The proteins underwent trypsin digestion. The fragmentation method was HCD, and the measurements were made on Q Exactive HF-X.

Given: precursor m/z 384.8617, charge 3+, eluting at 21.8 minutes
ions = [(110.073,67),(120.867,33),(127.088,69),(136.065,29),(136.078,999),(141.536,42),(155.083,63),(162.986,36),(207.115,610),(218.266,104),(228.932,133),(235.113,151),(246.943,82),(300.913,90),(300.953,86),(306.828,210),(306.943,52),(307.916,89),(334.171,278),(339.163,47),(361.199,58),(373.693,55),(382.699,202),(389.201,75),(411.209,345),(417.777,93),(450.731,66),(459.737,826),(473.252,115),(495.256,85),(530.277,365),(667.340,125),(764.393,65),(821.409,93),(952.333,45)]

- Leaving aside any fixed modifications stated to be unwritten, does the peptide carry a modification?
  Nope.

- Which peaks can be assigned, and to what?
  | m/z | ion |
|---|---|
| 473.252 | y4 |
| 530.277 | y5 +G |
| 667.340 | y6 +H |
| 334.171 | y6^2 |
| 764.393 | y7 +P |
| 382.699 | y7^2 |
| 821.409 | y8 +G |
| 411.209 | y8^2 |
| 459.737 | y9^2 +P |
| 306.828 | y9^3 |
| 495.256 | y10^2 +A |
| 235.113 | b2 +YA |
| 373.693 | y7-H2O^2 |
| 450.731 | y9-H2O^2 |
| 207.115 | a2 |
| 127.088 | int. PG-CO |
| 155.083 | int. PG |
| 389.201 | int. PGPH |
| 110.073 | immonium H |
| 136.078 | immonium Y |

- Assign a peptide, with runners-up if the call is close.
  YAPGPHGPNSR
P(correct): 99%
Also possible: -